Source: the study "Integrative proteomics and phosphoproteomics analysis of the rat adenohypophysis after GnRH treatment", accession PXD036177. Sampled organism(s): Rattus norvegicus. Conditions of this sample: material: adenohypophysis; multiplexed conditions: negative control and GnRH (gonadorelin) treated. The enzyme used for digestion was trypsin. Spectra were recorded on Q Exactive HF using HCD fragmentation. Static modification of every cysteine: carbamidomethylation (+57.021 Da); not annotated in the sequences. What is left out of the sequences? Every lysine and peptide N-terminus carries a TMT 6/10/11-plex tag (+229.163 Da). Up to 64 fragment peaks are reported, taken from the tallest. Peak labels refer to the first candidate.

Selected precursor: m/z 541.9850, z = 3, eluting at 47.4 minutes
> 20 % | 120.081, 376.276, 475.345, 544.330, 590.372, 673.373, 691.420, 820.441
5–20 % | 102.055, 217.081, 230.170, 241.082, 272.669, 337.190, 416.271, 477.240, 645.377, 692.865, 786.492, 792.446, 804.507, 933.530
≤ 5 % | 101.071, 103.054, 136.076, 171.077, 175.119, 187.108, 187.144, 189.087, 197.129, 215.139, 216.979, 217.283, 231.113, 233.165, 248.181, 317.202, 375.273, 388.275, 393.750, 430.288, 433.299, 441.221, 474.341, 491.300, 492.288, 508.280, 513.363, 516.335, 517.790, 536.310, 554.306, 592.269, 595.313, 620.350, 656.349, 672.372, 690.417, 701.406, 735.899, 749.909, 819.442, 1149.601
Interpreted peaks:
- y1, 376.276
- y2, 475.345
- y3, 590.372
- y4, 691.420
- y5, 804.507
- b1, 317.202
- b2, 416.271
- b3, 544.330
- b4, 673.373
- b5, 820.441
- b6, 933.530
- b8, 1149.601
- y5-H2O, 786.492
- y5-H2O 2+, 393.750
- b4-NH3, 656.349
- a2, 388.275
- a3, 516.335
- a4, 645.377
- a5, 792.446
- p-NH3 3+, 536.310
- int LT-CO, 187.144
- int TD-CO, 189.087
- int LT-H2O, 197.129
- int LT, 215.139
- int TD, 217.081
- imm Q, 101.071
- imm E, 102.055
- imm F, 120.081
- whole tag, 230.170
Match: SVQEFLTDVK 99%
PTMs: only the fixed ones
Formula: C68[13C]8H124N14[15N]2O22
Calculated mass: 1622.9285 Da
Precursor mass error: +2.9 ppm
Explained intensity: 83%
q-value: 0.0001
Protein match: Tyrosine-protein kinase BAZ1B (Baz1b, A6J0E2)